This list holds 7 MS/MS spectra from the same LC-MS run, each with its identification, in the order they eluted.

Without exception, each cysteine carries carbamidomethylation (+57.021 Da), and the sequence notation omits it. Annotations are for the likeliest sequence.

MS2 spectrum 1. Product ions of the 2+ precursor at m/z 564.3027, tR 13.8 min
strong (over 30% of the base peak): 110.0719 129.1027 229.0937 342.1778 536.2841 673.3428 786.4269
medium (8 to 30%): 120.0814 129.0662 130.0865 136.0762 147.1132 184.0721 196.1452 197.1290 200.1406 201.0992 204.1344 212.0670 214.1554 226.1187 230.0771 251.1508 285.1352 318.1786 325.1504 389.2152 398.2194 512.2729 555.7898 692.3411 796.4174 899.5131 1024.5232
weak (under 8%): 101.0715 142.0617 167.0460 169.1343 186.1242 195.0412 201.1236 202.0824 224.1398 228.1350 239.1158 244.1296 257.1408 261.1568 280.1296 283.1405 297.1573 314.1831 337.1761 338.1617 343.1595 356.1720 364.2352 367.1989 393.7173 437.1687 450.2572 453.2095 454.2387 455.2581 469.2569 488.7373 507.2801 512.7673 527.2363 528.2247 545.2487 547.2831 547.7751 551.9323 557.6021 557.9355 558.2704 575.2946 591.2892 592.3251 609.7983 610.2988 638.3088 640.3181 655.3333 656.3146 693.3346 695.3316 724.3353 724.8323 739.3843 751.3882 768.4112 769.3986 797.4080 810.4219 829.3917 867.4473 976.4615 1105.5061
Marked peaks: 147.1132 [y(1)], 261.1568 [y(2)], 318.1786 [y(3)], 389.2152 [y(4)], 536.2841 [y(5)], 673.3428 [y(6)], 337.1761 [y(6)++], 786.4269 [y(7)], 393.7173 [y(7)++], 899.5131 [y(8)], 450.2572 [y(8)++], 507.2801 [y(9)++], 229.0937 [b(2)], 342.1778 [b(3)], 455.2581 [b(4)], 592.3251 [b(5)], 739.3843 [b(6)], 810.4219 [b(7)], 867.4473 [b(8)], 129.1027 [y(1)-H2O], 130.0865 [y(1)-NH3], 244.1296 [y(2)-NH3], 656.3146 [y(6)-NH3], 769.3986 [y(7)-NH3], 212.0670 [b(2)-NH3], 325.1504 [b(3)-NH3], 575.2946 [b(5)-NH3], 201.0992 [a(2)], 314.1831 [a(3)], 555.7898 [precursor-NH3++], 101.0715 [int. AG-CO], 129.0662 [int. AG], 200.1406 [int. NI-CO], 228.1350 [int. NI], 251.1508 [int. LH], 257.1408 [int. HF-CO], 285.1352 [int. HF], 356.1720 [int. HFA], 364.2352 [int. ILH], 398.2194 [int. LHF], 469.2569 [int. LHFA], 110.0719 [immonium H], 120.0814 [immonium F]
ID: NNILHFAGNK
Confidence: 0.99
Precursor error: +2.2 ppm | Share of listed intensity explained: 66% | Bond coverage: 9 of 9 | Organism: Plasmodium falciparum | Measured neutral mass: 1126.591 Da

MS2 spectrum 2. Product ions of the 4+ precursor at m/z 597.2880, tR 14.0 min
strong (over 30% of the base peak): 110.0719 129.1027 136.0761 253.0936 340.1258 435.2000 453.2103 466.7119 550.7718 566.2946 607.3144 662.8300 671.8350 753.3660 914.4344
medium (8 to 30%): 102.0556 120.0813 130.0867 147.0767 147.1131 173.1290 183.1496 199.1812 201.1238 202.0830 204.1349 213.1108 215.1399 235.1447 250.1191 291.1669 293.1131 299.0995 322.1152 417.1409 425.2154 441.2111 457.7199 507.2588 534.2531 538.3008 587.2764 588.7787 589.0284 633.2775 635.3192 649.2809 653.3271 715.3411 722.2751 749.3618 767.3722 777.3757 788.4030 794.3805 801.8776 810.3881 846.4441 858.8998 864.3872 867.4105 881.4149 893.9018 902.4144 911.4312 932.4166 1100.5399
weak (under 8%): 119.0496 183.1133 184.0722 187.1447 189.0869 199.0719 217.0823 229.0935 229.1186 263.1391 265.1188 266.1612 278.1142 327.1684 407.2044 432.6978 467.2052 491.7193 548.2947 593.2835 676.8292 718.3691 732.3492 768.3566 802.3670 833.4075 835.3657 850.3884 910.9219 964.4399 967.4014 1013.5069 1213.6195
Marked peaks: 147.1131 [y(1)], 204.1349 [y(2)], 291.1669 [y(3)], 534.2531 [y(5)], 649.2809 [y(6)], 777.3757 [y(7)], 914.4344 [y(8)], 457.7199 [y(8)++], 1013.5069 [y(9)], 507.2588 [y(9)++], 1100.5399 [y(10)], 550.7718 [y(10)++], 1213.6195 [y(11)], 607.3144 [y(11)++], 671.8350 [y(12)++], 753.3660 [y(13)++], 810.3881 [y(14)++], 867.4105 [y(15)++], 910.9219 [y(16)++], 253.0936 [b(2)], 340.1258 [b(3)], 453.2103 [b(4)], 566.2946 [b(5)], 653.3271 [b(6)], 327.1684 [b(6)++], 767.3722 [b(7)], 881.4149 [b(8)], 441.2111 [b(8)++], 129.1027 [y(1)-H2O], 130.0867 [y(1)-NH3], 662.8300 [y(12)-H2O++], 801.8776 [y(14)-NH3++], 858.8998 [y(15)-NH3++], 902.4144 [y(16)-NH3++], 322.1152 [b(3)-H2O], 435.2000 [b(4)-H2O], 635.3192 [b(6)-H2O], 749.3618 [b(7)-H2O], 864.3872 [b(8)-NH3], 432.6978 [b(8)-NH3++], 425.2154 [a(4)], 538.3008 [a(5)], 173.1290 [int. SI-CO], 183.1133 [int. SI-H2O], 184.0722 [int. SN-H2O], 189.0869 [int. ES-CO], 199.0719 [int. ES-H2O], 201.1238 [int. SI], 202.0830 [int. SN], 217.0823 [int. ES], 229.0935 [int. NN], 250.1191 [int. NY-CO], 265.1188 [int. YE-CO], 266.1612 [int. HK], 278.1142 [int. NY], 293.1131 [int. YE], 102.0556 [immonium E], 110.0719 [immonium H], 136.0761 [immonium Y], 911.4312 [y(16)++ iso1]
ID: HDSILSNNYELSVHKDNESGK
Confidence: 0.99
Precursor error: +1.3 ppm | Share of listed intensity explained: 76% | Bond coverage: 18 of 20 | Organism: Plasmodium falciparum | Measured neutral mass: 2385.123 Da

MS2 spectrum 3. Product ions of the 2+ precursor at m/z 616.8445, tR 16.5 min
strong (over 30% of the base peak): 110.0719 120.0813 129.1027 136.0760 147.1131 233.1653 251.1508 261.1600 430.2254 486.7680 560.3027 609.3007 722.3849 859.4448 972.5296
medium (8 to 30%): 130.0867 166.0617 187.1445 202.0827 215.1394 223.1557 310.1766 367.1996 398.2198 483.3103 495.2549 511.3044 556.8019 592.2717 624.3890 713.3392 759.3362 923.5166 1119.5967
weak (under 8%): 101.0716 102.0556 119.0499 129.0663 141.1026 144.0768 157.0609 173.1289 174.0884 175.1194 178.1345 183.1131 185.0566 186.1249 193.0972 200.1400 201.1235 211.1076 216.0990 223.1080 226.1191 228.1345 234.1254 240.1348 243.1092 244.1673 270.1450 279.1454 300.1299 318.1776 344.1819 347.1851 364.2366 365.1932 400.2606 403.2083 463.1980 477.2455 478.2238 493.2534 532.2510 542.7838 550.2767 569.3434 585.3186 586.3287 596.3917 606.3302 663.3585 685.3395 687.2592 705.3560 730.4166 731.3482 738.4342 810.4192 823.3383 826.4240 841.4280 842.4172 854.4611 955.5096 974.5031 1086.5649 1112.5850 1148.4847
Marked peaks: 147.1131 [y(1)], 310.1766 [y(2)], 367.1996 [y(3)], 495.2549 [y(4)], 609.3007 [y(5)], 722.3849 [y(6)], 859.4448 [y(7)], 430.2254 [y(7)++], 972.5296 [y(8)], 486.7680 [y(8)++], 1119.5967 [y(9)], 560.3027 [y(9)++], 261.1600 [b(2)], 511.3044 [b(4)], 624.3890 [b(5)], 738.4342 [b(6)], 923.5166 [b(8)], 129.1027 [y(1)-H2O], 130.0867 [y(1)-NH3], 477.2455 [y(4)-H2O], 592.2717 [y(5)-NH3], 705.3560 [y(6)-NH3], 842.4172 [y(7)-NH3], 955.5096 [y(8)-NH3], 233.1653 [a(2)], 483.3103 [a(4)], 596.3917 [a(5)], 200.1400 [int. IN-CO], 223.1557 [int. IH-CO], 228.1345 [int. IN], 243.1092 [int. NQ], 251.1508 [int. IH], 300.1299 [int. NQG], 364.2366 [int. IHI], 365.1932 [int. HIN], 398.2198 [int. FIH], 463.1980 [int. NQGY], 493.2534 [int. HINQ], 101.0716 [immonium Q], 110.0719 [immonium H], 120.0813 [immonium F], 136.0760 [immonium Y]
ID: IFIHINQGYK
Confidence: 0.99
Precursor error: +2.5 ppm | Share of listed intensity explained: 82% | Bond coverage: 9 of 9 | Organism: Plasmodium falciparum | Measured neutral mass: 1231.674 Da

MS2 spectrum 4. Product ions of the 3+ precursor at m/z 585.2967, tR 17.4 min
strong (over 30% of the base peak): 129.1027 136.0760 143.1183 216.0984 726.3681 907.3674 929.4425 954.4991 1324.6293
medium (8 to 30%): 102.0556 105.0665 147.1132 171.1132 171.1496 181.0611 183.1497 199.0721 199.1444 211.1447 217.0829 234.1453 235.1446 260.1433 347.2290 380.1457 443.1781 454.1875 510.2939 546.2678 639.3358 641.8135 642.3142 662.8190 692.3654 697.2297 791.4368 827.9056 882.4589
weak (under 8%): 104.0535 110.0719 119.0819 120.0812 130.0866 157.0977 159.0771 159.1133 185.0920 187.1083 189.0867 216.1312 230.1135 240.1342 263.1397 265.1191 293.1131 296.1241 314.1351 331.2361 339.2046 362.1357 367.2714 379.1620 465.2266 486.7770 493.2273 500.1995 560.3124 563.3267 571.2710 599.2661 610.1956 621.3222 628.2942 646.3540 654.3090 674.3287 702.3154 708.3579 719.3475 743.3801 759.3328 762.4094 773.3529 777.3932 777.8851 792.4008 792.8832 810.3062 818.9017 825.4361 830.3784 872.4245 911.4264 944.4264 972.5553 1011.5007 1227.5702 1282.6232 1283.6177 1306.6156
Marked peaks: 147.1132 [y(1)], 234.1453 [y(2)], 347.2290 [y(3)], 510.2939 [y(4)], 639.3358 [y(5)], 726.3681 [y(6)], 825.4361 [y(7)], 882.4589 [y(8)], 1011.5007 [y(9)], 1227.5702 [y(11)], 1324.6293 [y(12)], 662.8190 [y(12)++], 827.9056 [y(15)++], 171.1132 [b(2)], 743.3801 [b(7)], 872.4245 [b(8)], 929.4425 [b(9)], 465.2266 [b(9)++], 129.1027 [y(1)-H2O], 130.0866 [y(1)-NH3], 621.3222 [y(5)-H2O], 708.3579 [y(6)-H2O], 1306.6156 [y(12)-H2O], 654.3090 [y(12)-NH3++], 818.9017 [y(15)-H2O++], 911.4264 [b(9)-H2O], 143.1183 [a(2)], 296.1241 [int. PSE-H2O], 314.1351 [int. PSE], 362.1357 [int. SEY-H2O], 380.1457 [int. SEY], 443.1781 [int. PSEE], 493.2273 [int. SEYL], 500.1995 [int. PSEEG], 599.2661 [int. PSEEGV], 102.0556 [immonium E], 104.0535 [immonium M], 136.0760 [immonium Y]
ID: VAMKPSEEGVSEYLSK
Confidence: 0.99
Precursor error: +4.5 ppm | Share of listed intensity explained: 52% | Bond coverage: 13 of 15 | Organism: Plasmodium falciparum | Measured neutral mass: 1752.868 Da

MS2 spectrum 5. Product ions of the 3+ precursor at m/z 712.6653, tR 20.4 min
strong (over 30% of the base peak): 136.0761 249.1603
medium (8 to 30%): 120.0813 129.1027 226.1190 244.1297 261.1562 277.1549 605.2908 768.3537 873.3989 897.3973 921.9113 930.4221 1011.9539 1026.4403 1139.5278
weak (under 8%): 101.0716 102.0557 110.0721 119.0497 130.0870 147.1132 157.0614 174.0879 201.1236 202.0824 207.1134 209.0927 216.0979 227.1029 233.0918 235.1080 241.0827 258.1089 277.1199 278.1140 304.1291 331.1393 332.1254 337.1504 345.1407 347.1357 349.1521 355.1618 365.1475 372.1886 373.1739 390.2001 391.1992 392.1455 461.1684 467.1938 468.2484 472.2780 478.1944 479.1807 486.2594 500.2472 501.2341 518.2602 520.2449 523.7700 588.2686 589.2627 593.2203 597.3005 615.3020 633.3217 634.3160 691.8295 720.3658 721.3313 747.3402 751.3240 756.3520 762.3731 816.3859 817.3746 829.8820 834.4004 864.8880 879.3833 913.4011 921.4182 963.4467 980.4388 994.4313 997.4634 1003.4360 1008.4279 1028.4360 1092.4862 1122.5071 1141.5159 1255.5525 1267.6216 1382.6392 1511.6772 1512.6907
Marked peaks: 147.1132 [y(1)], 261.1562 [y(2)], 390.2001 [y(3)], 518.2602 [y(4)], 605.2908 [y(5)], 768.3537 [y(6)], 897.3973 [y(7)], 1026.4403 [y(8)], 1139.5278 [y(9)], 1267.6216 [y(10)], 634.3160 [y(10)++], 1382.6392 [y(11)], 691.8295 [y(11)++], 1511.6772 [y(12)], 756.3520 [y(12)++], 829.8820 [y(13)++], 873.3989 [y(14)++], 930.4221 [y(15)++], 1011.9539 [y(16)++], 277.1549 [b(2)], 391.1992 [b(3)], 997.4634 [b(8)], 129.1027 [y(1)-H2O], 130.0870 [y(1)-NH3], 244.1297 [y(2)-NH3], 372.1886 [y(3)-H2O], 373.1739 [y(3)-NH3], 500.2472 [y(4)-H2O], 501.2341 [y(4)-NH3], 588.2686 [y(5)-NH3], 751.3240 [y(6)-NH3], 879.3833 [y(7)-H2O], 1008.4279 [y(8)-H2O], 1122.5071 [y(9)-NH3], 747.3402 [y(12)-H2O++], 921.4182 [y(15)-H2O++], 921.9113 [y(15)-NH3++], 1003.4360 [y(16)-NH3++], 980.4388 [b(8)-NH3], 864.8880 [b(14)-H2O++], 249.1603 [a(2)], 174.0879 [int. NS-CO], 202.0824 [int. NS], 207.1134 [int. SF-CO], 216.0979 [int. SQ], 235.1080 [int. SF], 258.1089 [int. QE], 277.1199 [int. FE], 278.1140 [int. YN], 331.1393 [int. NSF-H2O], 345.1407 [int. SQE], 347.1357 [int. YNS-H2O], 349.1521 [int. NSF], 365.1475 [int. YNS], 392.1455 [int. FED], 478.1944 [int. NSFE], 479.1807 [int. SFED], 486.2594 [int. EDKI], 520.2449 [int. FEDK], 101.0716 [immonium Q], 102.0557 [immonium E], 120.0813 [immonium F], 136.0761 [immonium Y], 1512.6907 [y(12) iso1]
ID: LYNSFEDKIEEYSQENK
Confidence: 0.99
Precursor error: +2.1 ppm | Share of listed intensity explained: 87% | Bond coverage: 16 of 16 | Organism: Plasmodium falciparum | Measured neutral mass: 2134.974 Da

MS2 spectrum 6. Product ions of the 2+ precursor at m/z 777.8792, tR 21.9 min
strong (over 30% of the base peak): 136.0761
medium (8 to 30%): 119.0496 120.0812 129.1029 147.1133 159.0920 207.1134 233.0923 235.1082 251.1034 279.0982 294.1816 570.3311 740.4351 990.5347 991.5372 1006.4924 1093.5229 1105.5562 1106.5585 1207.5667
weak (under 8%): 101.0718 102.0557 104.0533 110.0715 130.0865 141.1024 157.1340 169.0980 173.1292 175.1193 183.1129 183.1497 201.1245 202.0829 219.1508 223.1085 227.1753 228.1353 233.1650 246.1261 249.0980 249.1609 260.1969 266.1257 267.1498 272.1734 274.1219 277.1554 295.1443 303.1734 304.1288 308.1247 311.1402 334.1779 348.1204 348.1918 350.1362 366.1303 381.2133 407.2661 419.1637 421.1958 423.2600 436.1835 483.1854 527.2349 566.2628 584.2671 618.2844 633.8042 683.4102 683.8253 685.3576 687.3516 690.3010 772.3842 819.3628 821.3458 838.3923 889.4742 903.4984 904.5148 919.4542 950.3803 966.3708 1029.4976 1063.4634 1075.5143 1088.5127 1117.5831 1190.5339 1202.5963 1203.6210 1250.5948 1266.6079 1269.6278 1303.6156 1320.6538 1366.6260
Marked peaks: 147.1133 [y(1)], 260.1969 [y(2)], 423.2600 [y(3)], 570.3311 [y(4)], 685.3576 [y(5)], 772.3842 [y(6)], 919.4542 [y(7)], 1006.4924 [y(8)], 1093.5229 [y(9)], 1207.5667 [y(10)], 1320.6538 [y(11)], 235.1082 [b(2)], 348.1918 [b(3)], 129.1029 [y(1)-H2O], 130.0865 [y(1)-NH3], 1075.5143 [y(9)-H2O], 1190.5339 [y(10)-NH3], 1303.6156 [y(11)-NH3], 618.2844 [b(6)-H2O], 207.1134 [a(2)], 202.0829 [int. NS], 228.1353 [int. IN], 249.1609 [int. YL-CO], 277.1554 [int. YL], 311.1402 [int. FY], 350.1362 [int. FSD], 436.1835 [int. NSSF], 120.0812 [immonium F], 136.0761 [immonium Y]
ID: YAINSSFSDFYLK
Confidence: 0.99
Precursor error: +2.3 ppm | Share of listed intensity explained: 48% | Bond coverage: 11 of 12 | Organism: Plasmodium falciparum | Measured neutral mass: 1553.744 Da

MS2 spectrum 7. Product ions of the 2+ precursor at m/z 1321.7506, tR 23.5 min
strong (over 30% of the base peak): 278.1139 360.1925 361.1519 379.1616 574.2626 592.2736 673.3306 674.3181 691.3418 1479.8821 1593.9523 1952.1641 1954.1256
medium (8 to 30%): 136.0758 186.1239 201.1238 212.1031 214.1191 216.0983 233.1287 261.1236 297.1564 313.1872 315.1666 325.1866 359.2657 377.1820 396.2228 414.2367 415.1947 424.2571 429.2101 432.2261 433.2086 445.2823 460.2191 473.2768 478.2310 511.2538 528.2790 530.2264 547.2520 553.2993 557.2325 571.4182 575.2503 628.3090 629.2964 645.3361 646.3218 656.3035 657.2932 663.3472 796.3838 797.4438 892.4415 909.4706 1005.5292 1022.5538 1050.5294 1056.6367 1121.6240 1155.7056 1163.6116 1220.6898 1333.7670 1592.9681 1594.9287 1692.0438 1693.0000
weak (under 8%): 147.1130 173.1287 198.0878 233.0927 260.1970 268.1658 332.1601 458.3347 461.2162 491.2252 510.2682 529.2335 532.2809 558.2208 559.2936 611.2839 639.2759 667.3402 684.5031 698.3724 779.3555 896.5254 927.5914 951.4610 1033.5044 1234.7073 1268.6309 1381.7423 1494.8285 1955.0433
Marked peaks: 147.1130 [y(1)], 260.1970 [y(2)], 359.2657 [y(3)], 458.3347 [y(4)], 571.4182 [y(5)], 684.5031 [y(6)], 927.5914 [y(8)], 1056.6367 [y(9)], 1155.7056 [y(10)], 1479.8821 [y(13)], 1592.9681 [y(14)], 1692.0438 [y(15)], 1952.1641 [y(17)], 278.1139 [b(2)], 379.1616 [b(3)], 478.2310 [b(4)], 592.2736 [b(5)], 691.3418 [b(6)], 951.4610 [b(8)], 1050.5294 [b(9)], 1163.6116 [b(10)], 361.1519 [b(3)-H2O], 460.2191 [b(4)-H2O], 574.2626 [b(5)-H2O], 575.2503 [b(5)-NH3], 673.3306 [b(6)-H2O], 674.3181 [b(6)-NH3], 1033.5044 [b(9)-NH3], 663.3472 [a(6)], 173.1287 [int. TV-CO], 186.1239 [int. VN-CO], 198.0878 [int. NT-H2O], 201.1238 [int. TV], 212.1031 [int. PN], 214.1191 [int. VN], 216.0983 [int. NT], 233.1287 [int. PY-CO], 261.1236 [int. PY], 297.1564 [int. NTV-H2O], 313.1872 [int. VNV], 315.1666 [int. NTV], 325.1866 [int. IPN], 360.1925 [int. VPY], 414.2367 [int. TVNV], 424.2571 [int. VIPN], 429.2101 [int. NTVN], 473.2768 [int. PYVI], 553.2993 [int. PNIVE], 667.3402 [int. PNIVEN], 136.0758 [immonium Y]
ID: YNTVNVPYVIPNIVENEILVVLK
Confidence: 0.99
Precursor error: +5.1 ppm | Share of listed intensity explained: 66% | Bond coverage: 17 of 22 | Organism: Plasmodium falciparum | Measured neutral mass: 2641.487 Da

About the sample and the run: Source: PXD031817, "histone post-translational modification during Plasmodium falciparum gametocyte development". Origin (species): Plasmodium falciparum 3D7. The study characterizes histone post-translational modifications in Plasmodium falciparum gametocytes across development. Histones were extracted from early (day 4, stage II), middle (day 8, stage III-IV) and late (day 12, stage V) gametocytes and analysed by mass spectrometry. Saponin-released gametocytes lysed in Triton buffer; histones acid-extracted (0.25 M HCl), TCA-precipitated, separated by SDS-PAGE, three gel slices digested with trypsin, chymotrypsin or elastase; NanoAcquity nanoLC coupled to Q Exactive Plus Orbitrap MS/MS. Conditions of this sample: strain: 3D7; material: gametocytes; extract: acid-extracted histones, in-gel digest. Digestion: trypsin. Acquisition was done on Q Exactive Plus.